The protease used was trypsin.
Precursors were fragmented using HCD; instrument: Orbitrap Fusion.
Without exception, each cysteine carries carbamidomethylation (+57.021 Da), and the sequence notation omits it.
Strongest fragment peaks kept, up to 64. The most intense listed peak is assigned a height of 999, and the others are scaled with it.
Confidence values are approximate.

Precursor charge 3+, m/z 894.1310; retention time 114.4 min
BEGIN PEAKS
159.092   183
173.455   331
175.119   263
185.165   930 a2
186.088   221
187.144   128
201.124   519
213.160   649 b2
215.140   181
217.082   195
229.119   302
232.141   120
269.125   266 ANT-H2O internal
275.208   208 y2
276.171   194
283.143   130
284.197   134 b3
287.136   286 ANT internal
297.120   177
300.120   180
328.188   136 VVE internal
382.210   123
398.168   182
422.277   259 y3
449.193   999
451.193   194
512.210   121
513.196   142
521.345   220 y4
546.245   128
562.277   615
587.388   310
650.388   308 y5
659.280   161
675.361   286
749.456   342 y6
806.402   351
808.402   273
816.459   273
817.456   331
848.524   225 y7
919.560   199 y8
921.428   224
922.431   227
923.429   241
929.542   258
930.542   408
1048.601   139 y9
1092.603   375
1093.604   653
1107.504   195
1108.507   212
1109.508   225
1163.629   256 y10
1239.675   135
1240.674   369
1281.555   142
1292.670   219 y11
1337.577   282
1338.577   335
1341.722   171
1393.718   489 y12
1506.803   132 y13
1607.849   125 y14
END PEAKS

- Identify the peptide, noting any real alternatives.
  LVANTLMNDTTLTEDEAVVEVFKK
Confidence in the match: secure, 99%
Probably co-isolated: DLTDTFYLNDSIVLR (2+, m/z 892.96): y1 175.119, b2 229.119, b5 546.245, y5 587.388, y7 816.459, y8 929.542, y9 1092.603, y10 1239.675